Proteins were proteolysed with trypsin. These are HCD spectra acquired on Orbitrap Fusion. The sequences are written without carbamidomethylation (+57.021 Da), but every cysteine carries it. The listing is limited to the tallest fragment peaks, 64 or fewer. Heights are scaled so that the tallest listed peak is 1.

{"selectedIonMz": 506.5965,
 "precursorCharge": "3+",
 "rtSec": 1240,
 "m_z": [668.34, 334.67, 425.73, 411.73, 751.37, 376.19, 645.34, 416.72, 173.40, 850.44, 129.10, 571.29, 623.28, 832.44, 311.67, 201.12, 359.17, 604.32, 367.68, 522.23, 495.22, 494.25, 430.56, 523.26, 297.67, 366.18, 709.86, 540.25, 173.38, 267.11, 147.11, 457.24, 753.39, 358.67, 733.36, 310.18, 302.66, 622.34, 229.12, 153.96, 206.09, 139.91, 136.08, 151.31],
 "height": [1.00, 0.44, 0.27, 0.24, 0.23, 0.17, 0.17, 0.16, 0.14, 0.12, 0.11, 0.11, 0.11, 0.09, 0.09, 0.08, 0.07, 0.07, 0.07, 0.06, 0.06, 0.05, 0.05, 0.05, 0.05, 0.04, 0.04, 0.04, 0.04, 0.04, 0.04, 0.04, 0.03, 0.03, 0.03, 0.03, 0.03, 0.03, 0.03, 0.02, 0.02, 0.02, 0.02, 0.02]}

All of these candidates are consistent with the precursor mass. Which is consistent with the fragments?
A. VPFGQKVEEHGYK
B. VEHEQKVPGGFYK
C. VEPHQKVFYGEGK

B. Ion types: b and y; matched: 3 for A, 16 for B and 4 for C.

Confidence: firm, 99%
Ion assignments: 129.10 (y1-H2O); 136.08 (immonium Y); 147.11 (y1); 201.12 (a2); 229.12 (b2); 267.11 (int. EH); 310.18 (y2); 334.67 (y6++); 359.17 (int. PGGF); 366.18 (b3); 367.68 (b6-NH3++); 376.19 (b6++); 416.72 (b7-H2O++); 425.73 (b7++); 457.24 (y3); 494.25 (b9-NH3++); 495.22 (b4); 522.23 (int. PGGFY); 571.29 (y5); 623.28 (b5); 645.34 (y11++); 668.34 (y6); 709.86 (y12++); 733.36 (b6-H2O); 751.37 (b6); 832.44 (b7-H2O); 850.44 (b7)